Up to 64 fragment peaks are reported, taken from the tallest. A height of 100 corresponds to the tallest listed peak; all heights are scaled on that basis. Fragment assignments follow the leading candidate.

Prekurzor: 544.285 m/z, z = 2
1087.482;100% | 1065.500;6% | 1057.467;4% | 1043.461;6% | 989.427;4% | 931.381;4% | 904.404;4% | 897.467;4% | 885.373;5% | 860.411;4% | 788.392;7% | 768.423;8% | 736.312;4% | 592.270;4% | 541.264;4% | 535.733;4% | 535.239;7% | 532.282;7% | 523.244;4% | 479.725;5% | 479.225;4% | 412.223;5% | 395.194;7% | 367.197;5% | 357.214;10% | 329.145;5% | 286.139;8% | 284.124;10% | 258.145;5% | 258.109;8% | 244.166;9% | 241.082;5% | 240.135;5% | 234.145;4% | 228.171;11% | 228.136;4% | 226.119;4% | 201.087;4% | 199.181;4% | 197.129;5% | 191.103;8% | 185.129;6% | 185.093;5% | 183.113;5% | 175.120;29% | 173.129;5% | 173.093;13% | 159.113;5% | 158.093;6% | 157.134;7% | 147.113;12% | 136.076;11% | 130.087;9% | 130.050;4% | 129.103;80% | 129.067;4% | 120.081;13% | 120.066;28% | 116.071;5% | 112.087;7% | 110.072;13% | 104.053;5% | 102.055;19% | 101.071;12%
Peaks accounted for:
120.066 y1 +T
191.103 y2 +A
860.411 y8
228.171 b2 +VK
357.214 b3 +E
768.423 b7
897.467 b8 +E
102.055 y1-H2O
173.093 y2-H2O
101.071 Imm-Q
Leading candidate: VKEPSVQEAT [0.98]
PTMs: none; Chemical formula: C46H78N12O18; Calculated monoisotopic mass: 1086.5557 Da; Cleavages seen: 5 of 9; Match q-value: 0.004; Measured neutral mass: 1086.555 Da; Specificity: one end was not made by the enzyme; Residues the ladder does not order: V1-K2, P4-Q7

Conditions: Organism: Homo sapiens. Experimental condition: strain: HCT116 RAD21-mAID-mClover OsTIR1; material: chromatin-bound protein immunoprecipitate. enzyme=trypsin. Source instrument: Q Exactive. Note that fragments of known charge are reported as if singly charged.